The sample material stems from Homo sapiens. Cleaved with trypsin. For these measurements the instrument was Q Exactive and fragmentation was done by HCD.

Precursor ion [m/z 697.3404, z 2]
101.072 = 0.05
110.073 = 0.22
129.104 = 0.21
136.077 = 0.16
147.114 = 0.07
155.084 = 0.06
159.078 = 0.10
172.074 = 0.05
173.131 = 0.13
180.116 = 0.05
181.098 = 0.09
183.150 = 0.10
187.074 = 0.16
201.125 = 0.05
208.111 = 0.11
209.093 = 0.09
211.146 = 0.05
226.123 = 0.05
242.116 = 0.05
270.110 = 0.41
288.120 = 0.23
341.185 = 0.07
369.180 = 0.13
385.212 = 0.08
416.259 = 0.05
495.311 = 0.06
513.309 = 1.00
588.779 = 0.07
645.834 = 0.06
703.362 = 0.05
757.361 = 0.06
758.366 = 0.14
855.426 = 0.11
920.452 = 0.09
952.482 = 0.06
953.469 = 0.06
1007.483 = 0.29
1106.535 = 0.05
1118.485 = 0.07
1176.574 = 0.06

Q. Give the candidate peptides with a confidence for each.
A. DATVSYEDPPTAK
Probability correct: 99%

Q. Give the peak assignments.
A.
y1-H2O: 129.104
imm(Y): 136.077
y1: 147.114
a2: 159.078
b2: 187.074
y2-NH3: 201.125
b3-H2O: 270.110
b3: 288.120
b4-H2O: 369.180
y4: 416.259
y5: 513.309
y7: 757.361
y8: 920.452
y9: 1007.483
y10: 1106.535